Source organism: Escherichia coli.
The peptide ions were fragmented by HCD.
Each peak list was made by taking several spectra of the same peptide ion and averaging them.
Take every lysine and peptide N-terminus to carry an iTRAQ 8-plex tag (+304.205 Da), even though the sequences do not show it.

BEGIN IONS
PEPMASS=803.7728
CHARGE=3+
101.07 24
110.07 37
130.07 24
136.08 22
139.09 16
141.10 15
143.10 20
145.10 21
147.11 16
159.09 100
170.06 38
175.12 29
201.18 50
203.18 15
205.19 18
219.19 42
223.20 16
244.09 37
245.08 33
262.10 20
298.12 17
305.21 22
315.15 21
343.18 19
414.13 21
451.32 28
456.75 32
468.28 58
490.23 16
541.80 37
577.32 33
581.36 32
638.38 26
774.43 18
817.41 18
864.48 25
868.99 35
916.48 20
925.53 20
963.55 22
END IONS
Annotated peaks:
175.12	y1+
490.23	y4+
817.41	y7+
916.48	y8+
343.18	b3++
456.75	b5++
541.80	b7++
577.32	b8++
101.07	imm(Q)
110.07	imm(H)
305.21	intact tag
Putative peptide: QN(+0.98)HINLGAIQVVVLDEADR (likely) / QNHIN(+0.98)LGAIQVVVLDEADR (unlikely)
The site of the modification is ambiguous.
From protein: ATP-dependent RNA helicase RhlB (rhlB, P0A8J8)
Residues: 151-169
Protein's organism: Escherichia coli